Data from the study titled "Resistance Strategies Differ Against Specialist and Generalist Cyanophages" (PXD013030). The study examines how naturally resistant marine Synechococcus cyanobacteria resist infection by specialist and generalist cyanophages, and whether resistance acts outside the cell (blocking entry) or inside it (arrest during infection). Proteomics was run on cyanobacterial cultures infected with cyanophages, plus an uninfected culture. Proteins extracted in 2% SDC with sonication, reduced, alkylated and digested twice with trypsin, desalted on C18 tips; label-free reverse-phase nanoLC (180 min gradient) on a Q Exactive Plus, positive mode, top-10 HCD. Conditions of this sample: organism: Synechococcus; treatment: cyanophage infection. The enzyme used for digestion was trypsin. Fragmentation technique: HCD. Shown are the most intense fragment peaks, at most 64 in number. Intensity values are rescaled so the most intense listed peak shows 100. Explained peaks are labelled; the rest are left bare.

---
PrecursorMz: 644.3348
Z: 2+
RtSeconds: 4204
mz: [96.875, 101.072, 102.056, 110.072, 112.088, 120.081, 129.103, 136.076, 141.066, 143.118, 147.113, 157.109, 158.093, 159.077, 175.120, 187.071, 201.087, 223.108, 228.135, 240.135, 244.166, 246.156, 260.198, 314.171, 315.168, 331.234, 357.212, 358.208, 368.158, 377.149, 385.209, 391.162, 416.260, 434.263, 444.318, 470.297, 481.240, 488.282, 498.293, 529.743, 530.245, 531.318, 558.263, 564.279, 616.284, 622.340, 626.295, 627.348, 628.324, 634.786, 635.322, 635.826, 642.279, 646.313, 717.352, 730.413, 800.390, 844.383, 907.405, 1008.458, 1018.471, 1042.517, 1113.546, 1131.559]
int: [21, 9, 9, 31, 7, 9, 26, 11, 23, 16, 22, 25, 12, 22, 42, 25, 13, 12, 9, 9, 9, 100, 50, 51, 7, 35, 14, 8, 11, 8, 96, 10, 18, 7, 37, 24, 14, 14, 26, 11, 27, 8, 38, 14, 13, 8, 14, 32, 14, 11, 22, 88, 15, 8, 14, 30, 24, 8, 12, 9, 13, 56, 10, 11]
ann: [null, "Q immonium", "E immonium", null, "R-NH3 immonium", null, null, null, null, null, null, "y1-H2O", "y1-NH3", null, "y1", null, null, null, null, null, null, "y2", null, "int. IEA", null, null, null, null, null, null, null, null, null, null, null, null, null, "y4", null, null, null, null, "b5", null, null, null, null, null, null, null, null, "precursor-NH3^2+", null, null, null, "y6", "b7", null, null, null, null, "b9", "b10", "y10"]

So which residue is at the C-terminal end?
Arginine (R).

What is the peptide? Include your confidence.
RQASDIEIEAR (99%)

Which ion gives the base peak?
The identity of the m/z 246.156 peak is y2: the last 2 residues (AR), charge 1+.

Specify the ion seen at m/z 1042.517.
The ion b9 gives the peak at m/z 1042.517; it corresponds to the first 9 residues (RQASDIEIE), charge 1+.

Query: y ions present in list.
y1, y2, y4, y6 and y10.